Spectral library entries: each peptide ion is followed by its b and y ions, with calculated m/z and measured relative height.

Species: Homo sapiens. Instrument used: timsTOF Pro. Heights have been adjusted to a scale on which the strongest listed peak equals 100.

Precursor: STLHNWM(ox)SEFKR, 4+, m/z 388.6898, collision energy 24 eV
450.28 (Intensität 100) <y(3)>; 303.21 (Intensität 95) <y(2)>; 500.24 (Intensität 83) <y(7)++>; 407.20 (Intensität 76) <y(6)++>; 553.27 (Intensität 70) <b(5)>; 999.47 (Intensität 63) <y(7)>; 666.36 (Intensität 35) <y(5)>; 579.32 (Intensität 31) <y(4)>

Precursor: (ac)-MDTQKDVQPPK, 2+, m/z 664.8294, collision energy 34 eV
341.22 (Intensität 100) <y(3)>; 761.31 (Intensität 77) <b(6)>; 390.13 (Intensität 59) <b(3)>; 244.17 (Intensität 53) <y(2)>; 289.09 (Intensität 52) <b(2)>; 1155.60 (Intensität 37) <y(10)>; 811.47 (Intensität 37) <y(7)>; 469.28 (Intensität 30) <y(4)>;
683.37 (Intensität 26) <y(6)>; 939.53 (Intensität 26) <y(8)>; 860.38 (Intensität 26) <b(7)>; 1085.49 (Intensität 23) <b(9)>; 988.44 (Intensität 18) <b(8)>; 568.35 (Intensität 17) <y(5)>

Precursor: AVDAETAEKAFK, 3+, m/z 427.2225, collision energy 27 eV
294.18 (Intensität 100) <y(2)>; 994.52 (Intensität 54) <y(9)>; 555.28 (Intensität 52) <y(10)++>; 622.36 (Intensität 52) <y(5)>; 458.22 (Intensität 46) <b(9)++>; 365.22 (Intensität 39) <y(3)>; 604.81 (Intensität 38) <y(11)++>; 567.28 (Intensität 35) <b(11)++>;
587.27 (Intensität 27) <b(6)>; 923.48 (Intensität 24) <y(8)>; 794.44 (Intensität 22) <y(7)>; 486.22 (Intensität 21) <b(5)>; 693.39 (Intensität 20) <y(6)>; 493.31 (Intensität 17) <y(4)>; 347.20 (Intensität 5) <y(6)++>

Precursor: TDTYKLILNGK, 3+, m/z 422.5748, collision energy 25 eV
582.83 (Intensität 100) <y(10)++>; 544.35 (Intensität 76) <y(5)>; 785.52 (Intensität 65) <y(7)>; 722.37 (Intensität 65) <b(6)>; 474.80 (Intensität 61) <y(8)++>; 657.43 (Intensität 57) <y(6)>; 609.29 (Intensität 49) <b(5)>; 393.27 (Intensität 45) <y(7)++>;
318.13 (Intensität 42) <b(3)>; 318.18 (Intensität 35) <y(3)>; 948.54 (Intensität 28) <b(8)>; 431.26 (Intensität 27) <y(4)>; 948.59 (Intensität 24) <y(8)>

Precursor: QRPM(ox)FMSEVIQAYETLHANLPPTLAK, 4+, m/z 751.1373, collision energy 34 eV
561.76 (Intensität 100) <b(9)++>; 883.98 (Intensität 97) <y(16)++>; 819.95 (Intensität 82) <y(15)++>; 940.52 (Intensität 82) <y(17)++>; 1235.59 (Intensität 71) <b(10)>; 894.40 (Intensität 52) <b(7)>; 626.39 (Intensität 46) <y(6)>; 676.32 (Intensität 40) <b(5)>;
1122.51 (Intensität 40) <b(9)>; 1023.44 (Intensität 29) <b(8)>; 529.26 (Intensität 23) <b(4)>; 853.51 (Intensität 18) <y(8)>

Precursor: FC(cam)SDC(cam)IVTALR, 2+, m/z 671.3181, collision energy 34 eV
559.36 (Intensität 100) <y(5)>; 288.20 (Intensität 93) <y(2)>; 1034.53 (Intensität 76) <y(9)>; 460.29 (Intensität 66) <y(4)>; 832.47 (Intensität 51) <y(7)>; 395.14 (Intensität 46) <b(3)>; 670.20 (Intensität 40) <b(5)>; 672.44 (Intensität 39) <y(6)>;
359.24 (Intensität 37) <y(3)>; 510.17 (Intensität 32) <b(4)>; 308.11 (Intensität 25) <b(2)>; 983.40 (Intensität 25) <b(8)>; 947.50 (Intensität 20) <y(8)>; 1194.56 (Intensität 18) <y(10)>; 882.35 (Intensität 17) <b(7)>; 783.28 (Intensität 9) <b(6)>

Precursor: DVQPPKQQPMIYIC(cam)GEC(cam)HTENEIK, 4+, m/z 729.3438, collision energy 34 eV
883.40 (Intensität 100) <y(14)++>; 461.24 (Intensität 81) <b(8)++>; 688.78 (Intensität 76) <y(11)++>; 745.32 (Intensität 74) <y(12)++>; 826.86 (Intensität 69) <y(13)++>; 997.44 (Intensität 67) <y(16)++>; 215.10 (Intensität 64) <b(2)>; 1376.56 (Intensität 63) <y(11)>;
608.77 (Intensität 61) <y(10)++>; 435.72 (Intensität 58) <y(7)++>; 632.32 (Intensität 54) <y(5)>; 921.48 (Intensität 52) <b(8)>; 343.16 (Intensität 50) <b(3)>; 1030.46 (Intensität 45) <y(8)>; 1149.57 (Intensität 42) <b(10)>; 793.42 (Intensität 42) <b(7)>;
503.28 (Intensität 41) <y(4)>; 260.20 (Intensität 39) <y(2)>; 537.27 (Intensität 35) <b(5)>; 665.36 (Intensität 33) <b(6)>; 733.37 (Intensität 31) <y(6)>; 1159.50 (Intensität 29) <y(9)>; 1489.64 (Intensität 28) <y(12)>; 870.43 (Intensität 26) <y(7)>;
1018.53 (Intensität 25) <b(9)>; 948.92 (Intensität 20) <y(15)++>